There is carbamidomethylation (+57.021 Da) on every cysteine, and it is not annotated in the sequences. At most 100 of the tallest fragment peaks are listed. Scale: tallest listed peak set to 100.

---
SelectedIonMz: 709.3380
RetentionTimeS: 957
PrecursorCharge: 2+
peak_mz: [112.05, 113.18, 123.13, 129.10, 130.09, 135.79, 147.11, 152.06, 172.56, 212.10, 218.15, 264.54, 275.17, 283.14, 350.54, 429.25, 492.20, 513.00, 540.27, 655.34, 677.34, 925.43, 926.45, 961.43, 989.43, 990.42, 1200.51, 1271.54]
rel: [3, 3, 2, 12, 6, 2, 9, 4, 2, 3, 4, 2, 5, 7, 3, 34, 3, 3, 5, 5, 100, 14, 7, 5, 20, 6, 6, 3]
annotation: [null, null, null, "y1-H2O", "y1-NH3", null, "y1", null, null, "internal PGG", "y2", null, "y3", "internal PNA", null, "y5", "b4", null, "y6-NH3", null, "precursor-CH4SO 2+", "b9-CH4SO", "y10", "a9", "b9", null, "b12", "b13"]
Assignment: GM[+15.9949]MRPNASQPGGAK, probability 0.45; or GMM[+15.9949]RPNASQPGGAK, probability 0.40
These differ only in where the modification sits.
Protein's organism: Homo sapiens

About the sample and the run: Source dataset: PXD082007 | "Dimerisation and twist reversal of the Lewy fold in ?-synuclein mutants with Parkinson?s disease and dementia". Species sampled: Homo sapiens. The sample: material: brain; extract: sarkosyl-insoluble fraction; method: label-free LC-MS/MS, Q Exactive Plus. Peptides were generated by digestion with trypsin. Fragmentation used: HCD.